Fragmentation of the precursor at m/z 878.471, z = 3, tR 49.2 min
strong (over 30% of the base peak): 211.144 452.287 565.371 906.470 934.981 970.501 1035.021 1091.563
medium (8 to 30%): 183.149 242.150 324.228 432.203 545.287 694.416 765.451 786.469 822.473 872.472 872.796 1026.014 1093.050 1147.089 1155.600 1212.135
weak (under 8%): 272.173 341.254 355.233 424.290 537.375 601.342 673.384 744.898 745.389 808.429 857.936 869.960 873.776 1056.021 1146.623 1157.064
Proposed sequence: PLLQIEAGPPESAESTNILKLC(+57.02)PR, 99%
Modified residues: carbamidomethylation on C22 | Formula: C115H193N31O37S | Matched intensity: 95% | Cleavages seen: 15 of 23 | Residues the ladder does not order: P1-L2, P10-E11, S12-E14, S15-I18, P23-R24
Identified fragments: 906.470 -> y16++, 934.981 -> y17++, 1035.021 -> y19++, 970.501 -> y18++, 1091.563 -> y20++, 452.287 -> b4+, 565.371 -> b5+, 211.144 -> b2+, 765.451 -> b7+, 324.228 -> b3+, 1155.600 -> y21++, 822.473 -> b8+, 872.796 -> parent-NH3+++, 694.416 -> b6+, 183.149 -> a2+, 1212.135 -> y22++, 242.150 -> int. LQ, 432.203 -> y3+, 786.469 -> y6+, 545.287 -> y4+, 872.472 -> parent-H2O+++, 1147.089 -> y21-NH3++, 1026.014 -> y19-H2O++, 673.384 -> y5+, 537.375 -> a5+, 355.233 -> int. LLQ, 808.429 -> y22+++, 272.173 -> y2+, 601.342 -> y10++, 857.936 -> y15++, 424.290 -> a4+, 744.898 -> y13++

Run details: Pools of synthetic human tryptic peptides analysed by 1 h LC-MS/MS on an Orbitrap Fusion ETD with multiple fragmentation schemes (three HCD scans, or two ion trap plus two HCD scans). Conditions of this sample: run type: standard. The data were collected using HCD fragmentation. The peptides are synthetic standards.